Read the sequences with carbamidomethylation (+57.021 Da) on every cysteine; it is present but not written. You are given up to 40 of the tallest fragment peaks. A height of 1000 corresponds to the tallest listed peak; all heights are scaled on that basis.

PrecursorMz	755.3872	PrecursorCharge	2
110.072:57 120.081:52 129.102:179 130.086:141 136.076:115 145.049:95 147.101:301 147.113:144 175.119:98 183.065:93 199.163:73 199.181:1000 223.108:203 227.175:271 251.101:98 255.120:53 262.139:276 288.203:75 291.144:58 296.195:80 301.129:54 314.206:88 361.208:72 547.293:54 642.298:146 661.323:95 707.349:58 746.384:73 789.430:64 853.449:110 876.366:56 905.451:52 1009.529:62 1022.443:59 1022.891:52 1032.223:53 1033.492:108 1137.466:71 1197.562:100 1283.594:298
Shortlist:
1) LISYEDKNWVDK - 99%
Formula: C69H104N16O22
Explained intensity: 69%
Backbone bonds with an ion: 9 of 11
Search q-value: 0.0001
Measured neutral mass: 1508.760 Da
Residues the ladder does not order: E5-D6
Annotation:
| m/z | ion |
|---|---|
| 147.113 | y1 |
| 262.139 | y2 |
| 361.208 | y3 |
| 547.293 | y4 |
| 661.323 | y5 |
| 789.430 | y6 |
| 1033.492 | y8 |
| 1283.594 | y10 |
| 642.298 | y10^2 |
| 227.175 | b2 |
| 314.206 | b3 |
| 129.102 | y1-H2O |
| 130.086 | y1-NH3 |
| 296.195 | b3-H2O |
| 199.181 | a2 |
| 746.384 | precursor-H2O^2 |
| 223.108 | int SY-CO |
| 251.101 | int SY |
| 301.129 | int NW |
| 136.076 | imm Y |

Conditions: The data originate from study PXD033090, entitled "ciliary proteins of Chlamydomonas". Material from Chlamydomonas reinhardtii was analysed. Cleavage enzyme: trypsin. The instrument was Q Exactive HF, and the fragmentation method was HCD.